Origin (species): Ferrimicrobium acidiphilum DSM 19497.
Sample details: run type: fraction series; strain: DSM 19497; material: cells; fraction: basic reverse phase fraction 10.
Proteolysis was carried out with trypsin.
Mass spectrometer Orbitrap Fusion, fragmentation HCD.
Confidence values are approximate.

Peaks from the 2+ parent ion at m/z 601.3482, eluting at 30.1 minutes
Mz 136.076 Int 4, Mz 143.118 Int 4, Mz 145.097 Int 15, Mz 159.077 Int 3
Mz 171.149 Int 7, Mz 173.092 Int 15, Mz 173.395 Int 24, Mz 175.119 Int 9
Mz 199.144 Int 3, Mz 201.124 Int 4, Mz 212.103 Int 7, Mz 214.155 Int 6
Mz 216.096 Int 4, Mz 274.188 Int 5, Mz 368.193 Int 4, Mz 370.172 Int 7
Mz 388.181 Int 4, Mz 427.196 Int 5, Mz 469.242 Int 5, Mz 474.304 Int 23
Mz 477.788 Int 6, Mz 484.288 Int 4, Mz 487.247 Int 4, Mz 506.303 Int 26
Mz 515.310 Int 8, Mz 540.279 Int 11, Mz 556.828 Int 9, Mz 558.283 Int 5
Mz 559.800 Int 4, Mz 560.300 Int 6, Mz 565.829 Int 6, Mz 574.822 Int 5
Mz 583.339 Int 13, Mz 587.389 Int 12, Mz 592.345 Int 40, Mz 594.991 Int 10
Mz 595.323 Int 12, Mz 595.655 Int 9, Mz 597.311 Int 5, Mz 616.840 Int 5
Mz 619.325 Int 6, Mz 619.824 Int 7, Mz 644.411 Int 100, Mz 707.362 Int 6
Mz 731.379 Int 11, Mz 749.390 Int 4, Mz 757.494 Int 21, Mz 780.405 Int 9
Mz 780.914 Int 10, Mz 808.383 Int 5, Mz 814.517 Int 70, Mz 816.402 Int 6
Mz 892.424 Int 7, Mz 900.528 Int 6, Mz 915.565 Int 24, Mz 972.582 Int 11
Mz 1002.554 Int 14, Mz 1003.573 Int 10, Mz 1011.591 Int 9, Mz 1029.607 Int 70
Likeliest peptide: ATGGTGLGLSIVR (0.99)
Calculated monoisotopic mass: 1200.6826 Da | Error: -0.7 ppm | Bond coverage: 11 of 12 | Protein: Sensor-like histidine kinase SenX3 (senX3, A0A0D8FR34) | Position in protein: 297-309 | Organism: Ferrimicrobium acidiphilum | Measured neutral mass: 1200.682 Da
Explained peaks: y1 +R at 175.119; y2 +V at 274.188; y4 +SI at 474.304; y5 +L at 587.389; y6 +G at 644.411; y7 +L at 757.494; y8 +G at 814.517; y9 +T at 915.565; y10 +G at 972.582; y11 +G at 1029.607; y11++ at 515.310; y12++ +T at 565.829; b2 +AT at 173.092; b5 +GGT at 388.181; b7 +GL at 558.283; y10-H2O++ at 477.788; y11-H2O at 1011.591; y11-H2O++ at 506.303; y12-H2O++ at 556.828; b3-H2O at 212.103; b5-H2O at 370.172; b6-H2O at 427.196; b7-H2O at 540.279; a2 at 145.097; p-H2O++ at 592.345; int(TG) at 159.077; int(LS) at 201.124; int(TGG) at 216.096